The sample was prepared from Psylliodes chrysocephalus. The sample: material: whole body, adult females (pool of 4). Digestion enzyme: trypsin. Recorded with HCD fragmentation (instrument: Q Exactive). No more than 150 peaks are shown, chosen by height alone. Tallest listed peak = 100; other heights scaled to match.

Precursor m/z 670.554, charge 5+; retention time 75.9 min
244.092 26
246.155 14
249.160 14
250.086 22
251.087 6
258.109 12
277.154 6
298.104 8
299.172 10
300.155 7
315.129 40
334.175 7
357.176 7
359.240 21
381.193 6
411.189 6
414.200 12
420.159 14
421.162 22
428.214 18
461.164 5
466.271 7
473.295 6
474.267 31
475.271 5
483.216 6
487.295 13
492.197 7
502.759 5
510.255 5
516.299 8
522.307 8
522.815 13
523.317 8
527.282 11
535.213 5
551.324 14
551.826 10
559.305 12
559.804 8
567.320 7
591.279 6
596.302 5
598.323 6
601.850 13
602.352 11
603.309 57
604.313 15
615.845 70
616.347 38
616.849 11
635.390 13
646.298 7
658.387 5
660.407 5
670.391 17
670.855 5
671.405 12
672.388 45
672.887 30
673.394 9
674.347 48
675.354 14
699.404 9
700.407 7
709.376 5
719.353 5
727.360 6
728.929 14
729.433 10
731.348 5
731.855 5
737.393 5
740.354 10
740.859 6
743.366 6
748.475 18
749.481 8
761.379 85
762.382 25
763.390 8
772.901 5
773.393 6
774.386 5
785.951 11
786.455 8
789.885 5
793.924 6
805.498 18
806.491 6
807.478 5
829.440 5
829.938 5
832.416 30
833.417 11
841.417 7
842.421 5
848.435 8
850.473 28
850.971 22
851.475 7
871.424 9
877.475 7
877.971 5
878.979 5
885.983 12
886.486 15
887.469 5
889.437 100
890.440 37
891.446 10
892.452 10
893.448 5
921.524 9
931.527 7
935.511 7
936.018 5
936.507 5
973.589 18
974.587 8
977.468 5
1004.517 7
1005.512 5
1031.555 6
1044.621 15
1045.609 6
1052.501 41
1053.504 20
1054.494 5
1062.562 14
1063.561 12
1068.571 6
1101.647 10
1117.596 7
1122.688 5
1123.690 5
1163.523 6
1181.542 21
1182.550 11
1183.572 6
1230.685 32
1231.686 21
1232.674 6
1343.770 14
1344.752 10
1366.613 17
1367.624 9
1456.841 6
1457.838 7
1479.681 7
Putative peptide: ILGTHIIGPAAGELINEAVLGQEYGASAEDIAR
How sure: almost certain, 99%
Modified residues: none
Elemental formula: C147H238N40O49
Monoisotopic mass: 3347.7361 Da
Cleavages seen: 25 of 32
Neutral mass: 3347.734 Da
Order not fixed by the main ion series: I1-H5, P9-A10, G21-Q22, A32-R33
Peaks accounted for: y(2) 246.16, y(3) 359.24, y(4) 474.27, y(5) 603.31, y(6) 674.35, y(7) 761.38, y(7)(2+) 381.19, y(8) 832.42, y(9) 889.44, y(10) 1052.50, y(11) 1181.54, y(11)(2+) 591.28, y(13) 1366.61, y(14)(2+) 740.35, y(15)(2+) 789.89, b(5) 522.31, b(6) 635.39, b(7) 748.48, b(8) 805.50, b(10) 973.59, b(10)(2+) 487.30, b(11) 1044.62, b(11)(2+) 522.82, b(12) 1101.65, b(12)(2+) 551.32, b(13) 1230.69, b(13)(2+) 615.85, b(14) 1343.77, b(14)(2+) 672.39, b(15) 1456.84, b(15)(2+) 728.93, b(16)(2+) 785.95, b(17)(2+) 850.47, b(18)(2+) 885.98, y(7)-18 743.37, y(9)-18 871.42, y(11)-18 1163.52, y(12)-18(2+) 646.30, y(14)-18(2+) 731.35, b(18)-17(2+) 877.48, NE internal 244.09, QE internal 258.11, LGQ internal 299.17, GEL internal 300.16, NEA internal 315.13, INE internal 357.18, NEAV internal 414.20, INEA internal 428.21, y(4) M+1 475.27, b(11)(2+) M+1 523.32, b(12)(2+) M+1 551.83, y(5) M+1 604.31, b(13)(2+) M+1 616.35, b(13)(2+) M+2 616.85, b(14)(2+) M+1 672.89, b(14)(2+) M+2 673.39, y(6) M+1 675.35, b(15)(2+) M+1 729.43, y(14)-18(2+) M+1 731.86, y(14)(2+) M+1 740.86, b(7) M+1 749.48, y(7) M+1 762.38, y(7) M+2 763.39, b(16)(2+) M+1 786.46, y(8) M+1 833.42, b(17)(2+) M+1 850.97, b(17)(2+) M+2 851.48, b(18)-17(2+) M+1 877.97, b(18)(2+) M+1 886.49, y(9) M+1 890.44, y(9) M+2 891.45, y(9) M+3 892.45, b(10) M+1 974.59, y(10) M+1 1053.50, y(11) M+1 1182.55, b(13) M+1 1231.69, y(13) M+1 1367.62, b(15) M+1 1457.84